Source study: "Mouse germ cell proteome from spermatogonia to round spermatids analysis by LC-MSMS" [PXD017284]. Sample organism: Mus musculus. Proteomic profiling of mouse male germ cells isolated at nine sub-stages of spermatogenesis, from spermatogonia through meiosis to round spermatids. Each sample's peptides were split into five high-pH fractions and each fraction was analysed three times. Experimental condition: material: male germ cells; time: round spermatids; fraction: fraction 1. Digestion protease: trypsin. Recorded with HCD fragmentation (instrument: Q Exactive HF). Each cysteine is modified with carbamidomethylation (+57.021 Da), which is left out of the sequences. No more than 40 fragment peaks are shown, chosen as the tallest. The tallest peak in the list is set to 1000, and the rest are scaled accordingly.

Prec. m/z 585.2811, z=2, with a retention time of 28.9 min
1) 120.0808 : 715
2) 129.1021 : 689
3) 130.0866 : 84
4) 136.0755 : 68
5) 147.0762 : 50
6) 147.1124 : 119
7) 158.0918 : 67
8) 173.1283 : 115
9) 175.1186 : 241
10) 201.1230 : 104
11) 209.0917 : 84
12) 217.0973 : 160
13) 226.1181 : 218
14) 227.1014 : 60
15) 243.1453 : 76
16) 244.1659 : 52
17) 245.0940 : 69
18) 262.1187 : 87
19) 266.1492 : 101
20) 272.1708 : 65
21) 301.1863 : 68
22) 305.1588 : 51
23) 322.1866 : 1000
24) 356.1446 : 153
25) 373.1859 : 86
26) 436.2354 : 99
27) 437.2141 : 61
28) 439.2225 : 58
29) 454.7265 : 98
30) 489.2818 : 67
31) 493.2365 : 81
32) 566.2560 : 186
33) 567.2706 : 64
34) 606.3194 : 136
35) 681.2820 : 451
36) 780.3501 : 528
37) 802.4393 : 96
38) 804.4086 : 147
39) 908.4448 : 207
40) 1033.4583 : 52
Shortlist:
1) FNKVDEDFR [99%]
PTMs: none
Formula: C52H76N14O17
Calculated monoisotopic mass: 1168.5513 Da
Precursor mass error: -3.1 ppm
Matched intensity: 58%
Backbone bonds with an ion: 7 of 8
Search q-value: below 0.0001
From protein: Cytoplasmic dynein 2 heavy chain 1 (Dync2h1, Q45VK7)
Position in protein: 1368-1376
Peak identities: y2 at 322.1866 | immonium F at 120.0808 | y6 at 780.3501 | y5 at 681.2820 | y1 at 175.1186 | y7 at 908.4448 | y4 at 566.2560 | y7²⁺ at 454.7265 | b2 at 262.1187 | b3-NH3 at 373.1859 | internal NK at 243.1453 | b2-NH3 at 245.0940 | b4 at 489.2818 | y1-NH3 at 158.0918 | y3 at 437.2141 | y2-NH3 at 305.1588